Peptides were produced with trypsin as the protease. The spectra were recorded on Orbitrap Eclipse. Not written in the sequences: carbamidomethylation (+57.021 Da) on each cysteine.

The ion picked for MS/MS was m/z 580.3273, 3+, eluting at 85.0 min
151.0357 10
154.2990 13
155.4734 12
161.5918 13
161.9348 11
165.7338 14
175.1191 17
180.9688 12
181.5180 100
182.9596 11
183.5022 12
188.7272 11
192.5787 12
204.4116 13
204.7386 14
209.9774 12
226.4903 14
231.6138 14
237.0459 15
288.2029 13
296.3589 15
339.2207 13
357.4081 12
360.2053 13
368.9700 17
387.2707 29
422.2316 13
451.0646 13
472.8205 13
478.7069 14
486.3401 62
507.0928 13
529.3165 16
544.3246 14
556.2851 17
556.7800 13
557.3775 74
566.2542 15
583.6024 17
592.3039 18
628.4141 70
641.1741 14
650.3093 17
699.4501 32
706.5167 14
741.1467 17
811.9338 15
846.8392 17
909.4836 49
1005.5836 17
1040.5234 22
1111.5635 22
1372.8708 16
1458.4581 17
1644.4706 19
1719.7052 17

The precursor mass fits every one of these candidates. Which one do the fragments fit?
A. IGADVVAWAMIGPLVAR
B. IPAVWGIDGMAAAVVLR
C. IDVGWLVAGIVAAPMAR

Candidate B. Matched b and y ions: 1 for A, 10 for B and 1 for C.

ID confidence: high
Ions assigned:
y1: 175.1191
y2: 288.2029
y3: 387.2707
y4: 486.3401
y5: 557.3775
y6: 628.4141
y7: 699.4501
b9: 909.4836
b10: 1040.5234
b11: 1111.5635